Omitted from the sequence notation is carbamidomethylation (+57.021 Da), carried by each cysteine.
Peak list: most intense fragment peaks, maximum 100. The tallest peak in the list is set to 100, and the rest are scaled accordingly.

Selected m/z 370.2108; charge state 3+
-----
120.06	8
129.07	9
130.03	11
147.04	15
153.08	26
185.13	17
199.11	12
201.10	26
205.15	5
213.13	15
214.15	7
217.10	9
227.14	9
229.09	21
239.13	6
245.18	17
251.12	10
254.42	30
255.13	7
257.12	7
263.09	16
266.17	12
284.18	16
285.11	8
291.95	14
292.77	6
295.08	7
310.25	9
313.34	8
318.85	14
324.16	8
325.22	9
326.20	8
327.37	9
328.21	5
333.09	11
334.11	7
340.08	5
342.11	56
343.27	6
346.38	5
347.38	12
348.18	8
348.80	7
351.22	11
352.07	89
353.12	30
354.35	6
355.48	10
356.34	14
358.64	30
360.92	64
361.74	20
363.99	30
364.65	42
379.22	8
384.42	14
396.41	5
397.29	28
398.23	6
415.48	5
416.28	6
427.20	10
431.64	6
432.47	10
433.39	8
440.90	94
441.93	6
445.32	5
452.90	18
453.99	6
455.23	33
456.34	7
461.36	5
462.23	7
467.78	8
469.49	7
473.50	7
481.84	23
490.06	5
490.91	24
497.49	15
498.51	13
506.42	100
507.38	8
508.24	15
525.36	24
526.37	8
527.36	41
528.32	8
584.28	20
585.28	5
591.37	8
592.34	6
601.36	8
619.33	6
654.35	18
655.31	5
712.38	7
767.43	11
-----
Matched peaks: y1+ = 147.04; y2+ = 284.18; y3+ = 397.29; y4+ = 525.36; y4++ = 263.09; y5+ = 654.35; y6+ = 767.43; y6++ = 384.42; y7++ = 440.90; y8++ = 506.42; b2+ = 229.09; b3+ = 342.11; b4+ = 455.23; b5+ = 584.28; b6+ = 712.38; b8++ = 481.84; y1-H2O+ = 129.07; y2-H2O+ = 266.17; y3-H2O+ = 379.22; b3-H2O+ = 324.16; a2+ = 201.10; y3+ isotope = 398.23; b4+ isotope = 456.34; y4+ isotope = 526.37; b5+ isotope = 585.28; y5+ isotope = 655.31
Candidates:
1. PMLLEQIHK 99%
Elemental formula: C50H85N13O13S | Theoretical neutral mass: 1107.6111 Da | Explained intensity: 38% | Bonds covered: 8 of 8 | Neutral mass: 1107.611 Da

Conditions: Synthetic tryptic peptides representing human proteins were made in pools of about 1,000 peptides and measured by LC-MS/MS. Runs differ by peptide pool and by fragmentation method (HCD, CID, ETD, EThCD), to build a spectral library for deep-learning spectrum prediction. Experimental condition: run type: standard; material: synthetic tryptic peptide pool. These are CID spectra acquired on Orbitrap Fusion ETD. Low-resolution MS/MS; allow 0.5 m/z on fragment masses. Source: synthetic peptides.